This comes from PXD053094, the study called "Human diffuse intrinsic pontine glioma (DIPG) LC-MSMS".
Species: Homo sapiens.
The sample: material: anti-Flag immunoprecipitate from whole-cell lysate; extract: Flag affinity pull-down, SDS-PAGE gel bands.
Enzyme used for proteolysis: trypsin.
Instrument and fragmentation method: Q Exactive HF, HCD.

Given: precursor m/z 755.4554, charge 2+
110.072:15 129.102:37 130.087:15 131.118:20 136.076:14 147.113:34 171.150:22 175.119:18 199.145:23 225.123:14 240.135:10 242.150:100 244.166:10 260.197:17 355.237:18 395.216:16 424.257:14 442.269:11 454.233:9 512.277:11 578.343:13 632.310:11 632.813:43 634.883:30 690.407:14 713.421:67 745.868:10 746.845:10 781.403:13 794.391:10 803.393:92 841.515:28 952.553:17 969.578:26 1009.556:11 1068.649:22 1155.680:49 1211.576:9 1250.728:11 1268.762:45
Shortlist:
1. LQLSVQKPEQVIK (near certain)
PTMs: none
Chemical formula: C68H120N18O20
Calculated mass: 1508.8926 Da
Error: +2.4 ppm
Matched intensity: 62%
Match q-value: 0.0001
Source protein: Mediator of RNA polymerase II transcription subunit 28 (MED28, Q9H204)
Taxon: Homo sapiens
Measured neutral mass: 1508.896 Da
Residues the ladder does not order: L1-Q2, P8-V11
Assignments: y1-H2O (129.10) | y1-NH3 (130.09) | y1 (147.11) | b2-NH3 (225.12) | b2 (242.15) | y2 (260.20) | b3 (355.24) | b4-H2O (424.26) | b4 (442.27) | PEQV internal (454.23) | y10++ (578.34) | y11++ (634.88) | y12-NH3++ (690.41) | y6 (713.42) | y7 (841.52) | y8-NH3 (952.55) | y8 (969.58) | y9 (1068.65) | y10 (1155.68) | b11 (1250.73) | y11 (1268.76)